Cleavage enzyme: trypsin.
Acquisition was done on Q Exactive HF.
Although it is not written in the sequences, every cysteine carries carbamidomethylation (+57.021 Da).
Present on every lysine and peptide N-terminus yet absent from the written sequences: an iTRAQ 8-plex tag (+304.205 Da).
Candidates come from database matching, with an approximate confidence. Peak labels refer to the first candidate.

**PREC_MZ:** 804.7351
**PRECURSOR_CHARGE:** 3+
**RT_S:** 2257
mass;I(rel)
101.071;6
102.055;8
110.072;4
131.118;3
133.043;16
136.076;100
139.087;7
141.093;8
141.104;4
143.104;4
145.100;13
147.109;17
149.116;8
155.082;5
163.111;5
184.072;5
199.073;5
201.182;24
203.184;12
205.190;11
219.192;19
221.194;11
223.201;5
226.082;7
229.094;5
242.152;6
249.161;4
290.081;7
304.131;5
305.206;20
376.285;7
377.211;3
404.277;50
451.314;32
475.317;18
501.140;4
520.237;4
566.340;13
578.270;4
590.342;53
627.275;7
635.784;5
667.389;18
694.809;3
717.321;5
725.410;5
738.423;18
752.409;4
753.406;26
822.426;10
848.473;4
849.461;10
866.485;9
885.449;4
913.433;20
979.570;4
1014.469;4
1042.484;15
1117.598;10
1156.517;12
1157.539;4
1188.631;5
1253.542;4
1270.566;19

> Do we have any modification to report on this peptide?
No, there is none to report.

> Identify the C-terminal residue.
Residue: lysine (K).

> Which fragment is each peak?
y1 +K 451.314
y2 +D 566.340
y3 +T 667.389
y4 +A 738.423
y5 +Q 866.485
y6 +I 979.570
b1 +V 404.277
b2 +A 475.317
b3 +D 590.342
b4 +Y 753.406
b5 +C 913.433
b6 +E 1042.484
b7 +N 1156.517
b8 +N 1270.566
y5-H2O 848.473
y5-NH3 849.461
b8-NH3 1253.542
a1 376.285
a4 725.410
int. NN 229.094
int. CE 290.081
immonium Q 101.071
immonium E 102.055
immonium C(cam) 133.043
immonium Y 136.076

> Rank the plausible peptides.
VADYCENNYIQATDK, probability 0.99

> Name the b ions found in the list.
b1, b2, b3, b4, b5, b6, b7 and b8.

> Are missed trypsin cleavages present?
Zero missed sites.

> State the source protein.
Abl interactor 1 (ABI1, A0A452EPM3), residues 29 to 43.

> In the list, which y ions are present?
y1, y2, y3, y4, y5 and y6.